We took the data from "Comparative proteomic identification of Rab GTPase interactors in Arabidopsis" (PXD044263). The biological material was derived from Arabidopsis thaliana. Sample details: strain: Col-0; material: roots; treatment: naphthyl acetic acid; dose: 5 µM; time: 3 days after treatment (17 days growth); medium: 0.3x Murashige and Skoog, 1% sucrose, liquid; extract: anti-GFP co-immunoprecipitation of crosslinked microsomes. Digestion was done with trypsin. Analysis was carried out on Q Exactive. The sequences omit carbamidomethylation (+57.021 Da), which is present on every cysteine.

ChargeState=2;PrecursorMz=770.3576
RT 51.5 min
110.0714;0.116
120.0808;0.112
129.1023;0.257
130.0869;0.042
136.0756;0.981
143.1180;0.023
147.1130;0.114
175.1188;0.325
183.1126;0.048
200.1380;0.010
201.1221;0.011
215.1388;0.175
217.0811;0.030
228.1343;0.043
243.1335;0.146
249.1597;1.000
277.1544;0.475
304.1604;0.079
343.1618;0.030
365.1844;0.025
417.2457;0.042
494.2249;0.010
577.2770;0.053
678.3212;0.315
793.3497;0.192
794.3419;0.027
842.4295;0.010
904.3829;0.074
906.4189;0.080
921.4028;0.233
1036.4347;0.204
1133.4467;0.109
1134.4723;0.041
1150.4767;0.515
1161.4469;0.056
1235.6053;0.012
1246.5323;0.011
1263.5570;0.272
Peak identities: 175.1188 is y1, 304.1604 is y2, 417.2457 is y3, 577.2770 is y4, 678.3212 is y5, 793.3497 is y6, 921.4028 is y7, 1036.4347 is y8, 1150.4767 is y9, 1263.5570 is y10, 277.1544 is b2, 904.3829 is y7-17, 1133.4467 is y9-17, 1246.5323 is y10-17, 249.1597 is a2, 200.1380 is int IN-28, 215.1388 is int IE-28, 217.0811 is int DT, 228.1343 is int IN, 243.1335 is int IE, 343.1618 is int IND, 136.0756 is imm(Y)
Rank 1: LYINDQDTCIER
Match confidence: very strong, 99%
Matched intensity: 84%
Backbone bonds with an ion: 10 of 11
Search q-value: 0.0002
Measured neutral mass: 1538.701 Da
Residues the ladder does not order: L1-Y2